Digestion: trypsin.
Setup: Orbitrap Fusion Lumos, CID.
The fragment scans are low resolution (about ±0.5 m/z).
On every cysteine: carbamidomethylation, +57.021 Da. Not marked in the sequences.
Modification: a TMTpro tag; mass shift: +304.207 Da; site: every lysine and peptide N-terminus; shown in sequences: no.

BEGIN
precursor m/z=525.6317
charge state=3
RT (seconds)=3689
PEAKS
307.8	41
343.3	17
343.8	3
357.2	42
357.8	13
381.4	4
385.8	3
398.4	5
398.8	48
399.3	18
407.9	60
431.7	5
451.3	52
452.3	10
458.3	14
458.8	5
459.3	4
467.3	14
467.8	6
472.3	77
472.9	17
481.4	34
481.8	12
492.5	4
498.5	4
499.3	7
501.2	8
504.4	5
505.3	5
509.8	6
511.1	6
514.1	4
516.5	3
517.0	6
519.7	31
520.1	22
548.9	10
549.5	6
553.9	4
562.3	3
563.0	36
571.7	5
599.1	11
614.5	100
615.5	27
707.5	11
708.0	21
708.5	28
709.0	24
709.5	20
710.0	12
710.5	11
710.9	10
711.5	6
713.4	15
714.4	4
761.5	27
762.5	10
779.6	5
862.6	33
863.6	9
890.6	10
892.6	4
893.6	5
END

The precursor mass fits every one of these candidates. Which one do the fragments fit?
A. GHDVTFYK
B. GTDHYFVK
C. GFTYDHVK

A

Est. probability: 0.99
Labelled peaks: 307.8 = b(3)++ or y(2)++; 357.2 = b(4)++; 381.4 = y(3)++; 398.8 = b(5)-H2O++; 407.9 = b(5)++; 431.7 = y(4)++; 451.3 = y(1)+; 452.3 = y(1)+ isotope; 472.3 = b(6)-H2O++ or y(5)-H2O++; 481.4 = y(5)++ or b(6)++; 499.3 = b(2)+; 519.7 = precursor-H2O+++; 563.0 = b(7)++; 614.5 = y(2)+; 615.5 = y(2)+ isotope; 713.4 = b(4)+; 714.4 = b(4)+ isotope; 761.5 = y(3)+; 762.5 = y(3)+ isotope; 862.6 = y(4)+; 863.6 = y(4)+ isotope